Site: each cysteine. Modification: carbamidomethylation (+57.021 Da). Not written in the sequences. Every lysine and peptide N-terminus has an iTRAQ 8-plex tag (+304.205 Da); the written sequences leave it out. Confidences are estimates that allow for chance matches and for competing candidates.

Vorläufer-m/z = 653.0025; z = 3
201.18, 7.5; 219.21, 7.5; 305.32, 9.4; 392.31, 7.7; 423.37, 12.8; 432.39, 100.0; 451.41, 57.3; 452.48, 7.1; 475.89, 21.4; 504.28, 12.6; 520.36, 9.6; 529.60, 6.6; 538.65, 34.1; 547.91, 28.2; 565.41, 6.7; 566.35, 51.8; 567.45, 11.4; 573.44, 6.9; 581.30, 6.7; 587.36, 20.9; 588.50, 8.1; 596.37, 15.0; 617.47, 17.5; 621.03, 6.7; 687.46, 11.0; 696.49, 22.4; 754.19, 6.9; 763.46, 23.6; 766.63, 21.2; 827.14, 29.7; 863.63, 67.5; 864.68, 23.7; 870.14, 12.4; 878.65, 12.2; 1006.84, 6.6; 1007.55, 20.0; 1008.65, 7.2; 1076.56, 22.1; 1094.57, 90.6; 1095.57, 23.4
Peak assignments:
y5++	432.39
b8+	1094.57
y5+	863.63
y1+	451.41
y2+	566.35
b8-H2O++	538.65
b8++	547.91
y5+ iso1	864.68
b5+	763.46
b8+ iso1	1095.57
b11++	696.49
b8-H2O+	1076.56
y6++	475.89
y4+	766.63
b9-H2O++	587.36
b7+	1007.55
b4-NH3+	617.47
b9++	596.37
b7++	504.28
y2+ iso1	567.45
b11-H2O++	687.46
b2+	520.36
b1+	392.31
b7+ iso1	1008.65
y1+ iso1	452.48
b12++	754.19
Hits:
* SQGGEDESPLSDK [confident, 99%]
Modified residues: only the fixed ones; Calculated monoisotopic mass: 1955.9897 Da; Matched intensity: 84%; Cleavages seen: 8 of 12; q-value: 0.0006; Neutral mass: 1955.986 Da; Residues whose order the peaks leave open: G3-E5, D6-E7, L10-S11

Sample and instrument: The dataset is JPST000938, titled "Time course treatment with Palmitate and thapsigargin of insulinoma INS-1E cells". The sample material stems from Rattus rattus. Conditions of this sample: material: INS-1E insulinoma cells; strain: INS-1E. Digested with trypsin. Precursors were fragmented using CID; instrument: LTQ Orbitrap Velos. MS2 resolution: low (0.5 m/z tolerance).